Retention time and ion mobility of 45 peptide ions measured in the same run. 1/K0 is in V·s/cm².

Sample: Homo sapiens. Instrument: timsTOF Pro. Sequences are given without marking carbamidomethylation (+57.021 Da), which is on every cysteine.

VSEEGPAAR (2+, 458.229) RT 13.5 min; 1/K0 = 0.782
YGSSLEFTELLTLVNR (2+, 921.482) RT 101.1 min; 1/K0 = 1.140
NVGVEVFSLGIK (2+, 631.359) RT 74.6 min; 1/K0 = 0.945
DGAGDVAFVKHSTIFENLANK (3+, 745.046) RT 64.3 min; 1/K0 = 0.978
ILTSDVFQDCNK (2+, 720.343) RT 49.9 min; 1/K0 = 0.997
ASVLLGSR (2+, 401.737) RT 30.1 min; 1/K0 = 0.778
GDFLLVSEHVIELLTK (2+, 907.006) RT 104.2 min; 1/K0 = 1.214
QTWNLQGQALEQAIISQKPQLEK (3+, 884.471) RT 75.3 min; 1/K0 = 1.106
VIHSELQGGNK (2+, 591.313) RT 13.6 min; 1/K0 = 0.900
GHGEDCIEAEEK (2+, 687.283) RT 18.5 min; 1/K0 = 0.942
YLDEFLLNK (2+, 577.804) RT 66.7 min; 1/K0 = 0.910
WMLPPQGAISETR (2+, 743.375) RT 62.4 min; 1/K0 = 1.015
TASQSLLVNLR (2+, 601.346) RT 53.4 min; 1/K0 = 0.929
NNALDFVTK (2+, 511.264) RT 47.8 min; 1/K0 = 0.842
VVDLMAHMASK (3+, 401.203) RT 41.8 min; 1/K0 = 0.766
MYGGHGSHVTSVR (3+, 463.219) RT 15.5 min; 1/K0 = 0.810
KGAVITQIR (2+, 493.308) RT 22.6 min; 1/K0 = 0.830
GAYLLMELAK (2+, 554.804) RT 71.5 min; 1/K0 = 0.897
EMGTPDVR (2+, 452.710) RT 26.2 min; 1/K0 = 0.796
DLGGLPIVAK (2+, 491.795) RT 61.6 min; 1/K0 = 0.821
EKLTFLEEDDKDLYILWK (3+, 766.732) RT 83.7 min; 1/K0 = 0.913
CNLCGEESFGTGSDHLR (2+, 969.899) RT 40.5 min; 1/K0 = 1.134
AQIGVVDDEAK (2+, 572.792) RT 32.3 min; 1/K0 = 0.905
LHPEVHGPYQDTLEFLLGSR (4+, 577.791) RT 78.1 min; 1/K0 = 0.804
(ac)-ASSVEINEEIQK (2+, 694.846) RT 51.4 min; 1/K0 = 1.020
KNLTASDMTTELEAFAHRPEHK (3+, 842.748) RT 55.2 min; 1/K0 = 1.053
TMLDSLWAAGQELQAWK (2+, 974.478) RT 102.9 min; 1/K0 = 1.152
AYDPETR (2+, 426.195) RT 14.9 min; 1/K0 = 0.791
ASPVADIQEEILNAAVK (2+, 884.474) RT 87.2 min; 1/K0 = 1.122
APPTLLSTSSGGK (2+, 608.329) RT 36.9 min; 1/K0 = 0.925
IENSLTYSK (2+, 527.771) RT 27.9 min; 1/K0 = 0.855
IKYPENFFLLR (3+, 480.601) RT 70.7 min; 1/K0 = 0.806
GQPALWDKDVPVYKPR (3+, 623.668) RT 49.4 min; 1/K0 = 0.892
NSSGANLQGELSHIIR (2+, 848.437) RT 58.0 min; 1/K0 = 1.086
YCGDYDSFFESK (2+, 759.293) RT 57.6 min; 1/K0 = 0.995
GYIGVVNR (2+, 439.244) RT 33.0 min; 1/K0 = 0.795
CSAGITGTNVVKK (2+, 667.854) RT 23.7 min; 1/K0 = 0.997
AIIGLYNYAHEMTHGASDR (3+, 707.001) RT 56.2 min; 1/K0 = 0.949
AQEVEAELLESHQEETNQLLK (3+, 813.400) RT 61.0 min; 1/K0 = 0.963
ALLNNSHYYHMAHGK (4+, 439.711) RT 25.9 min; 1/K0 = 0.772
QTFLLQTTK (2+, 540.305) RT 44.6 min; 1/K0 = 0.875
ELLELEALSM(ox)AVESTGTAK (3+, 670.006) RT 91.2 min; 1/K0 = 0.915
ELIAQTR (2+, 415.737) RT 22.8 min; 1/K0 = 0.789
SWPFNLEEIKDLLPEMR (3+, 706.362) RT 104.7 min; 1/K0 = 0.944
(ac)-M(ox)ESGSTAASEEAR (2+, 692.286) RT 23.9 min; 1/K0 = 1.010